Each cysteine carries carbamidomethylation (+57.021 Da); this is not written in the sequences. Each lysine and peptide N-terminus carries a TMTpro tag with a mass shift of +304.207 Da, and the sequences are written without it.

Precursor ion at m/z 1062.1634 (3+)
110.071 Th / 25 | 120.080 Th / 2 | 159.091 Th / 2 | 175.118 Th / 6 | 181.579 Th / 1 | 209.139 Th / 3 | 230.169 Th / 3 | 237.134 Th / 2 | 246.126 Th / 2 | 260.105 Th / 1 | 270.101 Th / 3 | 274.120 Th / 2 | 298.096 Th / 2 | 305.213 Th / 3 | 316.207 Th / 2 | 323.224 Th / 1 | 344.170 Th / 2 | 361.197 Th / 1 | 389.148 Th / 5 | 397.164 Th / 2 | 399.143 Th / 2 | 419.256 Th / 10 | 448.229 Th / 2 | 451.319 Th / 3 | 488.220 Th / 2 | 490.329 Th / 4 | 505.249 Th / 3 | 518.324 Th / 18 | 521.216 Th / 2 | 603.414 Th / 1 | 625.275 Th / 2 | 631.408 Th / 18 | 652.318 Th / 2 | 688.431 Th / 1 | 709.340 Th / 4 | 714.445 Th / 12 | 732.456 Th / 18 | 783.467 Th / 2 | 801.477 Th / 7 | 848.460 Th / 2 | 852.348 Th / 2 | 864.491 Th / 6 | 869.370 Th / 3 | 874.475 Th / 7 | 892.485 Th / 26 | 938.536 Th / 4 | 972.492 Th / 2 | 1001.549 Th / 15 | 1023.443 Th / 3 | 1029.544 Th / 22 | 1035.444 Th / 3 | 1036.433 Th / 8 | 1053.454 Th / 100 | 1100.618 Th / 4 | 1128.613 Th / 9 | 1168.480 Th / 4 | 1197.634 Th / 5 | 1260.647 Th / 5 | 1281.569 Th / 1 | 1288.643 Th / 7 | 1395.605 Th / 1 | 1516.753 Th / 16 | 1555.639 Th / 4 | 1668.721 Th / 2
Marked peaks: 110.071 [imm(H)] | 120.080 [imm(F)] | 159.091 [imm(W)] | 175.118 [y1] | 209.139 [internal HV-CO] | 237.134 [internal HV] | 246.126 [internal CL-CO] | 260.105 [internal VC] | 270.101 [internal CH-CO] | 274.120 [internal CL] | 298.096 [internal CH] | 305.213 [intact tag] | 344.170 [y2-NH3] | 361.197 [y2] | 389.148 [internal CLD] | 397.164 [internal CHV] | 399.143 [internal TCH] | 419.256 [b1] | 448.229 [y3] | 488.220 [y4-NH3] | 490.329 [a2] | 505.249 [y4] | 518.324 [b2] | 603.414 [a3] | 631.408 [b3] | 652.318 [y5] | 709.340 [y6] | 714.445 [b4-H2O] | 732.456 [b4] | 852.348 [y7-NH3] | 864.491 [a5] | 869.370 [y7] | 874.475 [b5-H2O] | 892.485 [b5] | 1001.549 [a6] | 1029.544 [b6] | 1035.444 [y9-H2O] | 1036.433 [y9-NH3] | 1053.454 [y9] | 1100.618 [a7] | 1128.613 [b7] | 1168.480 [y10] | 1260.647 [a8] | 1281.569 [y11] | 1288.643 [b8] | 1395.605 [y12] | 1516.753 [b10] | 1555.639 [y13] | 1668.721 [y14]
Match: NVLTCHVCLDICNIDPSCGFGSWR
Confidence in the match: very strong
Could also be: none
Modified residues: only the fixed ones
Monoisotopic mass: 3183.4683 Da
Precursor mass error: +0.0 ppm
Matched intensity: 91%
Bond coverage: 21 of 23
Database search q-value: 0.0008
Protein: Collagen alpha-3(VI) chain (Col6a3, E9PWQ3)
Measured neutral mass: 3183.468 Da

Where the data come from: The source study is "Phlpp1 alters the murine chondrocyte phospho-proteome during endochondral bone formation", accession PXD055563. Sample: Mus musculus. Recorded for this sample: material: chondrocytes; extract: total protein (unenriched); fraction: 10. Proteolysis: trypsin. Measurements were performed with Orbitrap Fusion Lumos as the instrument.